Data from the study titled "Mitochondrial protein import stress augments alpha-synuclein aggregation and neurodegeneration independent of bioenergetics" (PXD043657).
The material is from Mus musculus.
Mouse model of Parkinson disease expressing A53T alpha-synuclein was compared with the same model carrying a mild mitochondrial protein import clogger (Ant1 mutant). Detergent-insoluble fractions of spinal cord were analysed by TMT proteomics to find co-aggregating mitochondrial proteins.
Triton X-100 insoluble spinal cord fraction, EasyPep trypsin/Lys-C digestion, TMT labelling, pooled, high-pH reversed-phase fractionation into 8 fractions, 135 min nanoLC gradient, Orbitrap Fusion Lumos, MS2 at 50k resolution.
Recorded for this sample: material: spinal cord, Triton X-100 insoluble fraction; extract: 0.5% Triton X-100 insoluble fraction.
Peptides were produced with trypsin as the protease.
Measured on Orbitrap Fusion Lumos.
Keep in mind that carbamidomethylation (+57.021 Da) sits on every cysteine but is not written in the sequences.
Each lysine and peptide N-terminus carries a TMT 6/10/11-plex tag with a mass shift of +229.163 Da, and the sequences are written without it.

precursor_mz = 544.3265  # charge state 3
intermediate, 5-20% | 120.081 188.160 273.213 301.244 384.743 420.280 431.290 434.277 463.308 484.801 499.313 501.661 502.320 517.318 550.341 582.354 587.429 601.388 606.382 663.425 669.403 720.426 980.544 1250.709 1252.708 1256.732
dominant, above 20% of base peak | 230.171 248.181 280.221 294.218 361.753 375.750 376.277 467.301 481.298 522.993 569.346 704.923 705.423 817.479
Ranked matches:
1. KYPNM(ox)FK | 0.90
Modified residues: oxidation on M5
Chemical formula: C68[13C]12H126N13[15N]3O17S
Precursor mass error: +3.4 ppm
Matched intensity: 44%
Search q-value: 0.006
Species: Mus musculus
Observed mass: 1629.958 Da
Assignments:
522.993 precursor-CH4SO+++
230.171 cleaved tag
376.277 y1+
817.479 y5-CH4SO+
375.750 b2++
481.298 b4++
294.218 b1++
587.429 b1+
980.544 y6-CH4SO+
606.382 y3-CH4SO+
720.426 y4-CH4SO+
120.081 F immonium